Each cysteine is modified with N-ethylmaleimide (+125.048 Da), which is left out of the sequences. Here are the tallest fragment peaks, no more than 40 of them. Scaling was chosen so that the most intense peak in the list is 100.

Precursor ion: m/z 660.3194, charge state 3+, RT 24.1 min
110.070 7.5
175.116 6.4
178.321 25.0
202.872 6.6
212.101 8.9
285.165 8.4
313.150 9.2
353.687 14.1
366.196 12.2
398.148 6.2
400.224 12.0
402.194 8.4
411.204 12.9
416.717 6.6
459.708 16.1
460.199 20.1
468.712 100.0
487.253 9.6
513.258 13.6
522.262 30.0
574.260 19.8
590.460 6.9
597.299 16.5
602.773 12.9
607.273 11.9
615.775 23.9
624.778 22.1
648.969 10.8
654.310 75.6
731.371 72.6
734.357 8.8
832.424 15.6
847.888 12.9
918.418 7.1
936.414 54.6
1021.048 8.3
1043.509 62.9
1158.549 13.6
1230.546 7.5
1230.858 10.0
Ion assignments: 175.116 y1 +R, 400.224 y3 +PQ, 487.253 y4 +S, 731.371 y6 +PF, 366.196 y6^2, 832.424 y7 +T, 416.717 y7^2, 1043.509 y9 +PN, 522.262 y9^2, 1158.549 y10 +D, 847.888 y15^2, 285.165 b2 +QR, 597.299 b5 +PSQ, 734.357 b6 +H, 411.204 b7^2 +S, 936.414 b8 +D, 468.712 b8^2, 574.260 b10^2 +PN, 624.778 b11^2 +T, 513.258 y9-H2O^2, 402.194 b7-H2O^2, 918.418 b8-H2O, 459.708 b8-H2O^2, 460.199 b8-NH3^2, 1230.546 b11-H2O, 615.775 b11-H2O^2, 654.310 precursor-H2O^3, 212.101 internal PN, 110.070 imm(H)
Putative IDs:
#1 QRPSQHSDPNTPFSPQR (confidence 99%)
Chemical formula: C83H127N29O28; Share of listed intensity explained: 85%; Bond coverage: 10 of 16; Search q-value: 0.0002; Neutral mass: 1977.936 Da; Peptide ends: one end was not made by the enzyme

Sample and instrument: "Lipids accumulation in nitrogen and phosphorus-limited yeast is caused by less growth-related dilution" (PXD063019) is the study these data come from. The study covers Yarrowia lipolytica and Rhodotorula toruloides. Recorded for this sample: strain: IFO0880; material: cells; method: label-free data-dependent acquisition, Orbitrap Fusion Lumos. Digested with trypsin. Acquired with HCD fragmentation.